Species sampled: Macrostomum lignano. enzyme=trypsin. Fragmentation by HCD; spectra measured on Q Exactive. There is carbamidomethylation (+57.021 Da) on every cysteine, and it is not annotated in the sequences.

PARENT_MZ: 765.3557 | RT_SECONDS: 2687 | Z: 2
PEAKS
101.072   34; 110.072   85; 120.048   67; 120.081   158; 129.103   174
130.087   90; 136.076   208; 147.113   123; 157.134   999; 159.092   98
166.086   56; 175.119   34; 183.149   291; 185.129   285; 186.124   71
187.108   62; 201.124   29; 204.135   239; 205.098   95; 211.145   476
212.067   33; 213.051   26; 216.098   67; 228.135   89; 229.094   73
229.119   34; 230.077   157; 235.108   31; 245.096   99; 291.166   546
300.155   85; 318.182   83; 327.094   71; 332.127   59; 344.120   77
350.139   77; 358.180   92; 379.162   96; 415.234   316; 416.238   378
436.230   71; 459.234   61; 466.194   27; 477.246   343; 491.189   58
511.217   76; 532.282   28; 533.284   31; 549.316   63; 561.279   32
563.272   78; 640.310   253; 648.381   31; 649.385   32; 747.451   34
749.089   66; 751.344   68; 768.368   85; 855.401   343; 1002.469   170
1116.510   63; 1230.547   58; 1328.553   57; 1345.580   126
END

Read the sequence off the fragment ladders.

The precursor, m/z 765.3557 with charge state 2+, has neutral mass 1528.697 Da.

y ions in order from the C-terminus, measured from water plus a proton (19.018):
y1 147.113: +128.095 = K
y2 204.135: +57.022 = G
y3 291.166: +87.031 = S
y4 477.246: +186.080 = W
y5 640.310: +163.064 = Y
y6 768.368: +128.058 = Q
y7 855.401: +87.033 = S
y8 1002.469: +147.068 = F
y9 1116.510: +114.041 = N
y10 1230.547: +114.037 = N
y11 1345.580: +115.033 = D
Step from the final y ion to the whole peptide (MH+): 184.12 = a gap (could be A + L/I, in either order)

b series, reading in from the N-terminus, initial value a proton (1.007):
b2 185.129: +184.122 = a gap (could be A + L/I, in either order)
b3 300.155: +115.026 = D

What the steps support is [184.122 Da]DNNFSQYWSGK; they leave the rest open.

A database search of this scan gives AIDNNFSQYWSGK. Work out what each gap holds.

184.122 Da is AI, whose residues add up to 184.121.
Whole peptide: calculated 1528.695 Da, measured 1528.697.

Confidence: 0.99
Labelled peaks:
imm Q 101.072
imm F 120.081
y1-H2O 129.103
y1-NH3 130.087
imm Y 136.076
y1 147.113
a2 157.134
imm W 159.092
b2 185.129
y2-H2O 186.124
y2-NH3 187.108
internal ID-CO 201.124
y2 204.135
internal SQ 216.098
internal NN 229.094
internal ID 229.119
internal DN 230.077
internal FS 235.108
y3 291.166
b3 300.155
internal DNN 344.120
internal SQY 379.162
y4-H2O 459.234
y4 477.246
internal DNNF 491.189
b5-NH3 511.217
y5 640.310
y6-NH3 751.344
y6 768.368
y7 855.401
y8 1002.469
y9 1116.510
y10 1230.547
y11-NH3 1328.553
y11 1345.580